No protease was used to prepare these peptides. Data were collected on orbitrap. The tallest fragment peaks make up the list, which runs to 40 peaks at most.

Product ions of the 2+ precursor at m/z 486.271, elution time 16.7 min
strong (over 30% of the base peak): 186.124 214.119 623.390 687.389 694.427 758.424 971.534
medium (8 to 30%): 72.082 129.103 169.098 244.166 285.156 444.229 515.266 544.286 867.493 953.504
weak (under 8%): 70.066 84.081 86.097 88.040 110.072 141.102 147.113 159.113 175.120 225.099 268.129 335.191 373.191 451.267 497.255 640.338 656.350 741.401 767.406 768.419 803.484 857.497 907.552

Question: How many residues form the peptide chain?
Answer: 9 amino acid residues.

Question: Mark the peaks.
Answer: 186.124 -> a2; 758.424 -> y7; 687.389 -> y6; 971.534 -> precursor; 214.119 -> b2; 694.427 -> y7-CH4SO; 623.390 -> y6-CH4SO; 444.229 -> APM[Oxidation]K internal; 285.156 -> b3; 72.082 -> Imm-V; 129.103 -> y1-H2O; 244.166 -> y2; 169.098 -> AP internal; 141.102 -> AP-CO internal; 70.066 -> Imm-P; 373.191 -> PM[Oxidation]K internal; 84.081 -> Imm-K-NH3; 268.129 -> b3-NH3; 857.497 -> y8; 147.113 -> y1; 741.401 -> y7-NH3

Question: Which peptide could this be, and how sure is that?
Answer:
#1 NVAPM[Oxidation]KAPK - very high, 99%

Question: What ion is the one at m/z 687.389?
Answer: m/z 687.389 corresponds to y6, i.e. the last 6 residues (PMKAPK), charge 1+.